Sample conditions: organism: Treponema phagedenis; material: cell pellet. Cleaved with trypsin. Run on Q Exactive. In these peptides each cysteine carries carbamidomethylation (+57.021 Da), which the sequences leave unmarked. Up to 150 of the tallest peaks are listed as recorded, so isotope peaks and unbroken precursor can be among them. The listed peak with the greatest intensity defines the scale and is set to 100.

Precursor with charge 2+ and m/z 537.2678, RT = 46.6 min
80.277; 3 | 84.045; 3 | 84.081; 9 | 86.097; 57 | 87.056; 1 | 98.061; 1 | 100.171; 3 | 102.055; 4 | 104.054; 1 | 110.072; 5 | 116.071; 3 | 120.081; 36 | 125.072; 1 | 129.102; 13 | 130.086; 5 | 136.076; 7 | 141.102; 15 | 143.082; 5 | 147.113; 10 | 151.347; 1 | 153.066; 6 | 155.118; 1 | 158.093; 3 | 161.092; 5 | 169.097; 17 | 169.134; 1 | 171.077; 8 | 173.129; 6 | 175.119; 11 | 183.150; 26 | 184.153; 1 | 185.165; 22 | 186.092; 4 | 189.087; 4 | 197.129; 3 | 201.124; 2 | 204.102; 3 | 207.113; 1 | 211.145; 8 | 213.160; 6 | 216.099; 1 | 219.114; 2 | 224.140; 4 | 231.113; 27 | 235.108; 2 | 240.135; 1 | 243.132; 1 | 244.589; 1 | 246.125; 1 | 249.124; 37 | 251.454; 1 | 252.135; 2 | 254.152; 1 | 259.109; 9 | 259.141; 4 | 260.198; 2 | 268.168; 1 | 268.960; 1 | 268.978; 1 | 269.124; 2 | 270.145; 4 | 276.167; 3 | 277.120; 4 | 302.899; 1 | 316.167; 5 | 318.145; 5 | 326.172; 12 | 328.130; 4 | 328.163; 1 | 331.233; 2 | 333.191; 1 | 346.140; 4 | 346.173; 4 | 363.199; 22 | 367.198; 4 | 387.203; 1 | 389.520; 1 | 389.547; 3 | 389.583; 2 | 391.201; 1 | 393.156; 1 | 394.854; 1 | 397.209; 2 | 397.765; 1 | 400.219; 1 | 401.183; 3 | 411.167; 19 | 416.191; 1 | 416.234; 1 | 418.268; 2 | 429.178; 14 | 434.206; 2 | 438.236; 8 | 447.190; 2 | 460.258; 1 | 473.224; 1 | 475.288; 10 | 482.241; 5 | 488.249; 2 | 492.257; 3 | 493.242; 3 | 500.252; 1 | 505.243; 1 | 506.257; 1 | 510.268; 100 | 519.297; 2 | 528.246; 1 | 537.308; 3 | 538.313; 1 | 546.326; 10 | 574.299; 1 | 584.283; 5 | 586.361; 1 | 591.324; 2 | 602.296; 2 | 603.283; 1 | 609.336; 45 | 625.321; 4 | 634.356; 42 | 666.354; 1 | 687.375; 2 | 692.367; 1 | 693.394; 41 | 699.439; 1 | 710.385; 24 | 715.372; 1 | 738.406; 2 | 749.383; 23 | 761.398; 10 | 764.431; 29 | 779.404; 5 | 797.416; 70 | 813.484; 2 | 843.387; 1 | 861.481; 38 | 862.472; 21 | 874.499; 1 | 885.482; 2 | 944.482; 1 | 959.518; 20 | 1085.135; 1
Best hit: EFSTVFSTR
Est. probability: 0.99
Mods: none | Molecular formula: C48H72N12O16 | Precursor mass error: +2.0 ppm | Share of listed intensity explained: 36% | Backbone bonds with an ion: 8 of 8 | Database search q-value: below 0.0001
Ions assigned:
ion	m/z
imm(E-H2O)	84.045
a1	102.055
imm(F)	120.081
y1-NH3	158.093
y1	175.119
a2	249.124
b2-H2O	259.109
y2-NH3	259.141
y2	276.167
b2	277.120
b3-H2O	346.140
y3-NH3	346.173
y3	363.199
b4-H2O	447.190
y4-H2O	492.257
y4-NH3	493.242
y4	510.268
y5-H2O	591.324
y5	609.336
y6-H2O	692.367
y6	710.385
y7-H2O	779.404
y7	797.416
y8	944.482
Probably co-isolated: IVPAFAGSALK, 2+, precursor 537.32. Ions: y1 147.113, b2 213.160, y2 260.198, y3 331.233, y4 418.268, y5 475.288, y6 546.326, y7 693.394, y8 764.431, y9 861.481